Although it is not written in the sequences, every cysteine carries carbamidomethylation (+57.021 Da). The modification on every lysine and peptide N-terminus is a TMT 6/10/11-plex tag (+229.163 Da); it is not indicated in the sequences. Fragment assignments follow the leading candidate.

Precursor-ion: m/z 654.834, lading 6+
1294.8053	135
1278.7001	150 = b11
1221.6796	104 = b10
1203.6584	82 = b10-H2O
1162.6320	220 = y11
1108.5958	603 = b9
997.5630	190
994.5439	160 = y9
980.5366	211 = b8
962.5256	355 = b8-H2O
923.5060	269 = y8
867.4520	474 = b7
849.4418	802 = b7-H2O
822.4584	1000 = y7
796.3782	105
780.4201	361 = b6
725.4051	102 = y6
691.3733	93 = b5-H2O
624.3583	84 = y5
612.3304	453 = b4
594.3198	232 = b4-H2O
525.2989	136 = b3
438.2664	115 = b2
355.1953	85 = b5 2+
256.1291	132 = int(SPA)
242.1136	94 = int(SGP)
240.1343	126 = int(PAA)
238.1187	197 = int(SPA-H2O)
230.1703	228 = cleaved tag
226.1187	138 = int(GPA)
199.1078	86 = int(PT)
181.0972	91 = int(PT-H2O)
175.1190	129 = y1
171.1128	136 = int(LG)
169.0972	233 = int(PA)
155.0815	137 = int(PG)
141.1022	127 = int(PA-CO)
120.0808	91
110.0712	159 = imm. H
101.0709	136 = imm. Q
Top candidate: AHSSPASLQLGAVS(ph)PGTLT(ph)PTGVVSGPAATPTAQHLR (very low, 30%); alternatively AHSSPASLQLGAVS(ph)PGTLTPTGVVS(ph)GPAATPTAQHLR (very low, 25%); alternatively AHSSPASLQLGAVSPGTLT(ph)PTGVVS(ph)GPAATPTAQHLR (very low, 10%); alternatively AHSSPASLQLGAVS(ph)PGTLTPT(ph)GVVSGPAATPTAQHLR (very low, 10%)
The doubt is over which residue is modified.

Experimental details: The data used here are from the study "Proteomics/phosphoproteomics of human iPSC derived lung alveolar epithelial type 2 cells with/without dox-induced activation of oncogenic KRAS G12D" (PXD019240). Sample from Homo sapiens. Proteins were cut into peptides with trypsin. The experiment used Q Exactive HF-X as its mass spectrometer. These are deconvoluted peaks, so an ion of higher charge, the precursor included, can appear at its 1+ m/z.